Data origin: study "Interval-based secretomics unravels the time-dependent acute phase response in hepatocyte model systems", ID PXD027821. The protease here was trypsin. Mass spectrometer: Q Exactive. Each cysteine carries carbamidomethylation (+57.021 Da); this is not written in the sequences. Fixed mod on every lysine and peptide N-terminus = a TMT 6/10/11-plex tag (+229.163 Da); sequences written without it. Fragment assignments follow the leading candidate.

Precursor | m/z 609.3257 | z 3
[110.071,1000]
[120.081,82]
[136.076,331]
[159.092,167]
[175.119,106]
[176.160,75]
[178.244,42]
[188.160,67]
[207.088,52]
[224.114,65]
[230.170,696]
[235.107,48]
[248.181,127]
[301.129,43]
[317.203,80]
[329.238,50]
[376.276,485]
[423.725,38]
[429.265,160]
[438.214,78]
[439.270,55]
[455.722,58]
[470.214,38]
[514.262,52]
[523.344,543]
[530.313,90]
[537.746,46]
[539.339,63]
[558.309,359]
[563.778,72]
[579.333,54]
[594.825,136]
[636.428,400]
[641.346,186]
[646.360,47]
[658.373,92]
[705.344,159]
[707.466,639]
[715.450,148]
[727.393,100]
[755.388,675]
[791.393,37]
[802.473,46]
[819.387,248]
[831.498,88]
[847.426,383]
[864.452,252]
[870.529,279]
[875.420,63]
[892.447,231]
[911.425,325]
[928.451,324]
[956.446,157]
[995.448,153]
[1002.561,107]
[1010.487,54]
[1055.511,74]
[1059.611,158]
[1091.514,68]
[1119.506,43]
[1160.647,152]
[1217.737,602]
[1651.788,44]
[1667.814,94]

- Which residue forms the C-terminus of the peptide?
  K (lysine).

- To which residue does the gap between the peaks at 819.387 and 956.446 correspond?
  Gap 137.059: histidine (H), residue mass 137.059.

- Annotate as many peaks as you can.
  376.28 y1 | 523.34 y2 | 636.43 y3 | 707.47 y4 | 870.53 y5 | 429.27 b2 | 558.31 b3 | 705.34 b4 | 819.39 b5 | 956.45 b6 | 1119.51 b7 | 641.35 b4-CH4SO | 755.39 b5-CH4SO | 892.45 b6-CH4SO | 470.21 b6-NH3^2+ | 1055.51 b7-CH4SO | 530.31 a3 | 791.39 a5 | 928.45 a6 | 1091.51 a7 | 235.11 YA internal | 301.13 HY internal | 110.07 immonium H | 120.08 immonium F | 136.08 immonium Y | 230.17 cleaved tag

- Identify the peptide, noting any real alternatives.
  QAEM[Oxidation]NHYALFK
Reliability: 99%

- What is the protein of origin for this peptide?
  Protein Njmu-R1 (C17orf75, Q9HAS0), residues 339 to 349.

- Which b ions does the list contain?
  b2, b3, b4, b5, b6 and b7.

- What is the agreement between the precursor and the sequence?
  Since the calculated m/z is 609.3272, the error works out to -2.5 ppm.